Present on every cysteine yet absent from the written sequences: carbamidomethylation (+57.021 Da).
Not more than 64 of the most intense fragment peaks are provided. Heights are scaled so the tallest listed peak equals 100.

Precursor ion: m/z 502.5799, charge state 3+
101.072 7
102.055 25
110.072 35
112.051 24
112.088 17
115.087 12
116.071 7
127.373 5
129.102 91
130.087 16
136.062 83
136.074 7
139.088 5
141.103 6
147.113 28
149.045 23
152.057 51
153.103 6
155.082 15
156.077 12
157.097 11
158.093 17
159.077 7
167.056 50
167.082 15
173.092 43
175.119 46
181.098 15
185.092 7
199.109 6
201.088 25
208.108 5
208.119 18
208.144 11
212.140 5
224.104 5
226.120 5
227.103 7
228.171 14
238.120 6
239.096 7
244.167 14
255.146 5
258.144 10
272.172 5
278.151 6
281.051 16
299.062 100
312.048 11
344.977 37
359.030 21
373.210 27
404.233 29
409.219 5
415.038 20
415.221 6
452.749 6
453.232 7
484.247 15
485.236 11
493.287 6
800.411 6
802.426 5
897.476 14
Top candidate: AEVKT[Phospho]PPTTQPEK
ID confidence: fairly high, 90%
PTMs: phosphorylation on T5 | Calculated mass: 1504.7174 Da | Error: +0.3 ppm | Explained intensity: 26% | Bond coverage: 5 of 12 | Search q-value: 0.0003 | Taxon: Neurospora crassa | Residues whose order the peaks leave open: A1-E2, V3-T5, P7-Q10, P11-E12
Ions assigned:
101.072 7 Q immonium
102.055 25 E immonium
110.072 35 unknown
112.051 24 unknown
112.088 17 unknown
115.087 12 unknown
116.071 7 unknown
127.373 5 unknown
129.102 91 y1-H2O
130.087 16 y1-NH3
136.062 83 unknown
136.074 7 unknown
139.088 5 unknown
141.103 6 unknown
147.113 28 y1
149.045 23 unknown
152.057 51 unknown
153.103 6 unknown
155.082 15 unknown
156.077 12 unknown
157.097 11 unknown
158.093 17 unknown
159.077 7 unknown
167.056 50 unknown
167.082 15 unknown
173.092 43 a2
175.119 46 unknown
181.098 15 unknown
185.092 7 unknown
199.109 6 unknown
201.088 25 b2
208.108 5 unknown
208.119 18 unknown
208.144 11 unknown
212.140 5 unknown
224.104 5 unknown
226.120 5 unknown
227.103 7 unknown
228.171 14 unknown
238.120 6 unknown
239.096 7 unknown
244.167 14 unknown
255.146 5 unknown
258.144 10 y2-H2O
272.172 5 unknown
278.151 6 unknown
281.051 16 unknown
299.062 100 unknown
312.048 11 unknown
344.977 37 unknown
359.030 21 unknown
373.210 27 y3
404.233 29 unknown
409.219 5 unknown
415.038 20 unknown
415.221 6 unknown
452.749 6 unknown
453.232 7 unknown
484.247 15 y4-NH3
485.236 11 unknown
493.287 6 unknown
800.411 6 y7
802.426 5 unknown
897.476 14 y8

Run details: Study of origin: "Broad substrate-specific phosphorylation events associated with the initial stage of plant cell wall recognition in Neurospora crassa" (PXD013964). Organism of origin: Neurospora crassa. The sample: strain: FGSC 2489; genotype: wild type; medium: Vogel's salts, pre-grown on 2% sucrose; treatment: cellobiose; dose: 0.5%; time: 2 minute; extract: IMAC phosphopeptide enrichment. For digestion, trypsin was used. Spectrometer: Q Exactive.